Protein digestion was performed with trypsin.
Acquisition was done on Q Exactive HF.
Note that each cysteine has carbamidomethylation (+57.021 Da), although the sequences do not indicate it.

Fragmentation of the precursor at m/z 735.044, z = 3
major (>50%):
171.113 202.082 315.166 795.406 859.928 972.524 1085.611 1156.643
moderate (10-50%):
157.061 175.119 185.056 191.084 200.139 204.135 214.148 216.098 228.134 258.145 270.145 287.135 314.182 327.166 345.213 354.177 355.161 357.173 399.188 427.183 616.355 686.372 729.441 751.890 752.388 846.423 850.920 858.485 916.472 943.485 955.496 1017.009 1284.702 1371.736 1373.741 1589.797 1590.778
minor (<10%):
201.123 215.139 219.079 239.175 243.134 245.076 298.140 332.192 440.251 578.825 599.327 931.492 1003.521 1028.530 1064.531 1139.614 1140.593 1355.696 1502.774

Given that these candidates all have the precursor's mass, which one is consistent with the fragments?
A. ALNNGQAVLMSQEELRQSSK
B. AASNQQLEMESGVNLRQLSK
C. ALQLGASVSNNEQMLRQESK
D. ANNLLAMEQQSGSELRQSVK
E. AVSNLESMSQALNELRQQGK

Answer: E

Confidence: 0.99
Interpreted peaks: y2 at 204.14; y3 at 332.19; y5 at 616.36; y6 at 729.44; y7 at 858.49; y8 at 972.52; y9 at 1085.61; y10 at 1156.64; y10 2+ at 578.83; y11 at 1284.70; y12 at 1371.74; y12 2+ at 686.37; y13 at 1502.77; y13 2+ at 751.89; y14 at 1589.80; y14 2+ at 795.41; y15 2+ at 859.93; y16 2+ at 916.47; y18 2+ at 1017.01; b2 at 171.11; b3 at 258.15; y3-H2O at 314.18; y3-NH3 at 315.17; y5-NH3 at 599.33; y8-NH3 at 955.50; y10-NH3 at 1139.61; y15-H2O 2+ at 850.92; b4-H2O at 354.18; b4-NH3 at 355.16; int. SM-CO at 191.08; int. NL-CO at 200.14; int. SN at 202.08; int. LE-CO at 215.14; int. SQ at 216.10; int. SM at 219.08; int. NL at 228.13; int. LE at 243.13; int. SQA at 287.14; y13 2+ iso1 at 752.39